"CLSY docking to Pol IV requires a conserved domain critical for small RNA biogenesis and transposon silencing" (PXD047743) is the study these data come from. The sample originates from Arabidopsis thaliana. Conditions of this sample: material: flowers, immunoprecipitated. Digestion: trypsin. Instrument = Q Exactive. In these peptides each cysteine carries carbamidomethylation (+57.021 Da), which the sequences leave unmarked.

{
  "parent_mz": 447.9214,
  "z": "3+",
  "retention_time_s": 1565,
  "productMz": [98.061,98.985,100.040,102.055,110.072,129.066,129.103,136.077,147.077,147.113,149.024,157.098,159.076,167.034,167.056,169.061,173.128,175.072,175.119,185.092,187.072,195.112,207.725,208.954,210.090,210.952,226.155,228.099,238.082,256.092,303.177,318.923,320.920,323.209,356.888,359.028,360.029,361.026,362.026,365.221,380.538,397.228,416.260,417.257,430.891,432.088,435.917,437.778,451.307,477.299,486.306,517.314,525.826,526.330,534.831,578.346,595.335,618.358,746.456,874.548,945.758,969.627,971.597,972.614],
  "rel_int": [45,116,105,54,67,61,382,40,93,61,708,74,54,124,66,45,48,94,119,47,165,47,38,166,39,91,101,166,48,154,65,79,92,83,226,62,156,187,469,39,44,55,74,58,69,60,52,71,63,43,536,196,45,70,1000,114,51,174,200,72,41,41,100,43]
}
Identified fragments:
175.119: y1 +R
303.177: y2 +Q
416.260: y3 +L
517.314: y4 +T
618.358: y5 +T
746.456: y6 +K
874.548: y7 +K
437.778: y7(2+)
971.597: y8 +P
486.306: y8(2+)
534.831: y9(2+) +P
356.888: y9(3+)
578.346: y10(2+) +S
100.040: b1 +[Acetyl]-G
187.072: b2 +S
365.221: y6-NH3(2+)
477.299: y8-H2O(2+)
525.826: y9-H2O(2+)
169.061: b2-H2O
256.092: b3-H2O
159.076: a2
147.077: internal SS-CO
157.098: internal SP-CO
175.072: internal SS
185.092: internal SP
195.112: internal PP
226.155: internal PK
323.209: internal PPK
451.307: internal PPKK
Interpretation: [Acetyl]-GSSPPKKTTLQR [0.99]
Modified residues: acetylation on the N-terminus; Matched intensity: 52%; Organism: Arabidopsis thaliana; Order not shown by the fragments: none